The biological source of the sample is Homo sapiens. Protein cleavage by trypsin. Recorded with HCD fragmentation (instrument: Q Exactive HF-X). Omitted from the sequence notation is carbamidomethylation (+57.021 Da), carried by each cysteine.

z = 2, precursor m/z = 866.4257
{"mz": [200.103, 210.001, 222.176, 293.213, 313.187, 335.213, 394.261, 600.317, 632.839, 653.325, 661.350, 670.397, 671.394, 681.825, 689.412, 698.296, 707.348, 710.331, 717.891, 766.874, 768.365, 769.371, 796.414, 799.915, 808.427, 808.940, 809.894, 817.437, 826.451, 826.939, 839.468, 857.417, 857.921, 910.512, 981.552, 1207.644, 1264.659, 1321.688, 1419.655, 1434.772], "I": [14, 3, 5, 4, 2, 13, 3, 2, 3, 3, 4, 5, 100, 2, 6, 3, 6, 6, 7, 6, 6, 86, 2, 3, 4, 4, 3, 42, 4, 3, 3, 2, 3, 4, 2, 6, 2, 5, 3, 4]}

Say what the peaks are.
ion	m/z
y2	222.176
y3	293.213
y4	394.261
y13^2	681.825
y14	1419.655
y14^2	710.331
y15^2	766.874
b2	200.103
b3	313.187
b7	653.325
y8-H3PO4	839.468
y9-H3PO4	910.512
y10-H3PO4	981.552
y12-H3PO4	1207.644
y13-H3PO4	1264.659
y13-H3PO4^2	632.839
y14-H3PO4	1321.688
y14-H3PO4^2	661.350
y15-H3PO4	1434.772
y15-H3PO4^2	717.891
b8-NH3	707.348
parent-H3PO4^2	817.437
parent-H2O^2	857.417
parent-NH3^2	857.921

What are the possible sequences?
{"AQLGGPEAAK[Label:2H(4)]S[Phospho]DETAAK[Label:2H(4)]": 0.95}

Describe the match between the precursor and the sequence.
m/z calculated: 866.4237. Resulting error: +2.4 ppm.

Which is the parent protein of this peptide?
Heat shock protein beta-1 (HSPB1, P04792), residues 189 to 205.

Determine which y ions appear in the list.
y2, y3, y4, y13, y14 and y15.

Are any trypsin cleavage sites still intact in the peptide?
Zero.